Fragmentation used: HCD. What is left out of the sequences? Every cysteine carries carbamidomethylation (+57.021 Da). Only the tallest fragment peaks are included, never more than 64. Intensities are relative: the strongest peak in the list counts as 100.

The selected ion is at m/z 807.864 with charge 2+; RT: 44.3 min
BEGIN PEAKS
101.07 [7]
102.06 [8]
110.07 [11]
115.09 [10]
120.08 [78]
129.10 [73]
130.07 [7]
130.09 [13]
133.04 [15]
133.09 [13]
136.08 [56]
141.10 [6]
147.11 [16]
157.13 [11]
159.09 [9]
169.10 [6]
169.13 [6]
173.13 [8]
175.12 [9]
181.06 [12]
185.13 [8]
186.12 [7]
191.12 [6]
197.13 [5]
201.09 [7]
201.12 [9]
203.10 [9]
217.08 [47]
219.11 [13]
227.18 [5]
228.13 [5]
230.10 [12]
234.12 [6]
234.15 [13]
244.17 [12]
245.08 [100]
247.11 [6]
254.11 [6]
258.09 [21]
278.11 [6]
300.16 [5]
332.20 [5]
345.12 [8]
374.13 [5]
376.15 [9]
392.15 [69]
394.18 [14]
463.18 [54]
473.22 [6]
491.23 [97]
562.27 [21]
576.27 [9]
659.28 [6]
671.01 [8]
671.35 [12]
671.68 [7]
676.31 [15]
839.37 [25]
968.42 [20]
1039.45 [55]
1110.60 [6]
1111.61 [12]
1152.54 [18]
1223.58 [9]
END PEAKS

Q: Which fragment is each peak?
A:
147.11: y1 +K
234.15: y2 +S
394.18: y3 +C
491.23: y4 +P
562.27: y5 +A
676.31: y6 +N
839.37: y7 +Y
968.42: y8 +E
1039.45: y9 +A
1152.54: y10 +I
1223.58: y11 +A
245.08: b2 +DE
392.15: b3 +F
463.18: b4 +A
576.27: b5 +I
129.10: y1-H2O
130.09: y1-NH3
473.22: y4-H2O
659.28: y6-NH3
374.13: b3-H2O
217.08: a2
141.10: int AP-CO
157.13: int AI-CO
169.10: int AP
185.13: int AI
191.12: int FA-CO
201.09: int AE
219.11: int FA
230.10: int PC-CO
258.09: int PC
278.11: int YN
332.20: int FAI
345.12: int PCS
102.06: imm E
120.08: imm F
133.04: imm C(cam)
136.08: imm Y

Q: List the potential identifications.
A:
  DEFAIAEYNAPCSK (99%)

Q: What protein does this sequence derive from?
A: Alpha-2-macroglobulin (A2M, P01023), residues 1456 to 1469.